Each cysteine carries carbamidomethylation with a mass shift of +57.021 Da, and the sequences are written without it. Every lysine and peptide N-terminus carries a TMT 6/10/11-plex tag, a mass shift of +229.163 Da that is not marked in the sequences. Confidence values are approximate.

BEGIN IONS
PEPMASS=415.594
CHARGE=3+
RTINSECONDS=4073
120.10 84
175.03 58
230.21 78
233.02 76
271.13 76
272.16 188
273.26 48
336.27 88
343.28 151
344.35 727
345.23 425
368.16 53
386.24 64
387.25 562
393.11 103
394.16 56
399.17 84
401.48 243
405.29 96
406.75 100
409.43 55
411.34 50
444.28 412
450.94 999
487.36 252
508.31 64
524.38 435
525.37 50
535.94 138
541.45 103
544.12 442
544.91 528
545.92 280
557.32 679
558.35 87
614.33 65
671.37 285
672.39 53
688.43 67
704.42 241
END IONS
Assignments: 120.10: immonium F; 175.03: y1; 271.13: y4++; 272.16: y2; 401.48: y6++; 409.43: b5++; 411.34: y3-NH3; 444.28: b2; 450.94: y7++; 487.36: b6++; 535.94: b7++; 541.45: y4; 557.32: b3; 558.35: b3 M+1; 671.37: y5-NH3; 672.39: y5-NH3 M+1; 688.43: y5; 704.42: b4
Hits:
#1 DVLFIRPR (confident)
Modified residues: only the fixed ones; Calculated mass: 1243.7604 Da; Share of listed intensity explained: 47%; Bonds covered: 7 of 7; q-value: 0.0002; Species: Homo sapiens; Neutral mass: 1243.760 Da

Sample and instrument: Sample organism: Homo sapiens. Sample conditions: fraction: 17. Digestion: trypsin. Fragmentation: CID; instrument: Orbitrap Fusion Lumos. The fragment scans are low resolution (about ±0.5 m/z).